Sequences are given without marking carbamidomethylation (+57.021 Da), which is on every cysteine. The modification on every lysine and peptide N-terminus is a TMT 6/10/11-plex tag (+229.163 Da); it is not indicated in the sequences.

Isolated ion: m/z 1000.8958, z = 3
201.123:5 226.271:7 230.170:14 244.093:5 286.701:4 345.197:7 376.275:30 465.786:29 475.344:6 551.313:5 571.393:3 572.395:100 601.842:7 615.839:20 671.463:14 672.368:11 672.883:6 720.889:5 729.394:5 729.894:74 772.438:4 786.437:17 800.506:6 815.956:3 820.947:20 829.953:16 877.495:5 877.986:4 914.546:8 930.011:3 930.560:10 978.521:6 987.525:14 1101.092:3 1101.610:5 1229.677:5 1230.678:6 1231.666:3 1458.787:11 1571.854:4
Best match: DKLDGNELDLSLSDLNEVPVK
Confidence in the match: 99%
Competing matches: none found
Modifications: only the fixed ones | Calculated monoisotopic mass: 2999.6635 Da | Mass error: +0.7 ppm | Intensity explained: 89% | Bonds covered: 16 of 20 | Protein: Leucine-rich repeat-containing protein 59 (LRRC59, Q96AG4) | Protein positions: 13-33 | Species: Homo sapiens | Residues whose order the peaks leave open: K2-D4, G5-N6, L8-D9
Labelled peaks:
  201.123 int. LS
  230.170 tag ion
  244.093 int. NE
  286.701 y3^2+
  345.197 b1
  376.275 y1
  465.786 b4^2+
  475.344 y2
  551.313 b6^2+
  572.395 y3
  615.839 b7^2+
  671.463 y4
  720.889 b9-H2O^2+
  729.894 b9^2+
  786.437 b10^2+
  800.506 y5
  820.947 b11-H2O^2+
  829.953 b11^2+
  877.495 b12-H2O^2+
  877.986 b12-NH3^2+
  914.546 y6
  930.011 b13^2+
  930.560 b4
  978.521 b14-H2O^2+
  987.525 b14^2+
  1101.092 b16^2+
  1229.677 y9
  1230.678 b7
  1458.787 b9
  1571.854 b10

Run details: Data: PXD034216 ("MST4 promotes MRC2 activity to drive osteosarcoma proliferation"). In terms of species, the sample is from Homo sapiens. Recorded for this sample: strain: SaOS-2; material: osteosarcoma cells; tmt mix: MST4 overexpression and empty vector control, three replicates each. The enzyme used for digestion was trypsin. Spectra from Orbitrap Fusion, fragmentation method HCD.